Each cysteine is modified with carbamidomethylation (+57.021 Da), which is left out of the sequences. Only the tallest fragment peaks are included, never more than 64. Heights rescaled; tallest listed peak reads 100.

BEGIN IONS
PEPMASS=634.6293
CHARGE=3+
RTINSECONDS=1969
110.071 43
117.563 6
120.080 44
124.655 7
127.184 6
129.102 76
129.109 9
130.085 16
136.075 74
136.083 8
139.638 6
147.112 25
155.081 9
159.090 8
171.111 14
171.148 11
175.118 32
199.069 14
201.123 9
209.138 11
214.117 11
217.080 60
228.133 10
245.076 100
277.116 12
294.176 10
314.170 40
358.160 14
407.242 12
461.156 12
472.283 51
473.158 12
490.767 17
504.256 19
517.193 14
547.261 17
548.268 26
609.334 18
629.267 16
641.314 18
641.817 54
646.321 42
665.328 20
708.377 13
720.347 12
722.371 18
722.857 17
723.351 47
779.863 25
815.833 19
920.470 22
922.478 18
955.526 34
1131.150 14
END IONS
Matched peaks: immonium H = 110.071 | immonium Y = 136.075 | immonium W = 159.090 | y1 = 175.118 | a2 = 217.080 | y4-NH3++ = 228.133 | b2 = 245.076 | y4 = 472.283 | y8++ = 490.767 | y10++ = 641.314 | y11++ = 722.857 | y12++ = 779.863
Leading candidate: DEVNYWDKQDHPISR (99%)
Modifications: none | Mass error: -2.3 ppm | Intensity explained: 36% | Cleavages seen: 7 of 14 | Protein: 2-oxoisovalerate dehydrogenase subunit alpha, mitochondrial (BCKDHA, P12694) | Residues: 349-363 | Observed mass: 1900.866 Da

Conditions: The biological material was derived from Homo sapiens. How were the ions fragmented? By HCD.